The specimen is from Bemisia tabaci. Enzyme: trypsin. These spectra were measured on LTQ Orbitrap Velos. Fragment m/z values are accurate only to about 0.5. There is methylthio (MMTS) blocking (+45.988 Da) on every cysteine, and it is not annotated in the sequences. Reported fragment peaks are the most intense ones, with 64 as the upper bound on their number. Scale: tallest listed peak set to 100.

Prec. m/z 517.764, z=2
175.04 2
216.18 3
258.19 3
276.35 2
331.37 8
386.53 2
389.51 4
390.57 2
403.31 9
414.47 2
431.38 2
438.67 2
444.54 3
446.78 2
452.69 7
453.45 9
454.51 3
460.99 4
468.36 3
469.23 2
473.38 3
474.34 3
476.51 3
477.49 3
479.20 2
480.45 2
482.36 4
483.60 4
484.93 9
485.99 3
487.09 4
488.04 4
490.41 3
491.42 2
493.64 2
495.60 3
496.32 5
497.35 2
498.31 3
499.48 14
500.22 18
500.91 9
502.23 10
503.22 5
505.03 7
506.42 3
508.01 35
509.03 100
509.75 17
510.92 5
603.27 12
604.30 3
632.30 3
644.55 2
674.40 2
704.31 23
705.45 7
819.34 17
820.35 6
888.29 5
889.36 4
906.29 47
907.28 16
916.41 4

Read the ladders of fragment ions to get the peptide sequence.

A precursor at m/z 517.764 with charge 2+ means a neutral mass of 1033.513 Da.

y ladder as read from the C-terminus, with water plus a proton (19.018) as the base:
y1 175.04: +156.02 = R
y3 403.31: +228.27 = a gap consistent with D + L/I, or E + V, or M + P, or N + N
y4 502.23: +98.92 = V
y5 603.27: +101.04 = T
y6 704.31: +101.04 = T
y7 819.34: +115.03 = D
y8 906.29: +86.95 = S
Whole peptide (MH+) minus the last y ion: 128.23 = K/Q

b ladder as read from the N-terminus, with a proton (1.007) as the base:
b2 216.18: +215.17 = a gap consistent with K/Q + S, or N + T
b 632.30: +416.12 = an unread stretch
Remaining mass between the last b ion and MH+ - H2O: 384.21 = an unread stretch

Reading, N- to C-terminus: (K/Q)SDTTV[gap 228.27]R (unresolved stretches are given as masses).

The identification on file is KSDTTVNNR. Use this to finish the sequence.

NN accounts for the 228.27 gap (calc. 228.086).
The whole peptide comes to 1033.515 Da, against 1033.513 measured.

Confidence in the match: secure
Identified fragments:
* 175.04 = y1
* 216.18 = b2
* 403.31 = y3
* 502.23 = y4
* 509.03 = parent-H2O^2
* 509.75 = parent-NH3^2
* 603.27 = y5
* 632.30 = b6
* 704.31 = y6
* 705.45 = y6 13C
* 819.34 = y7
* 820.35 = y7 13C
* 888.29 = y8-H2O
* 906.29 = y8
* 907.28 = y8 13C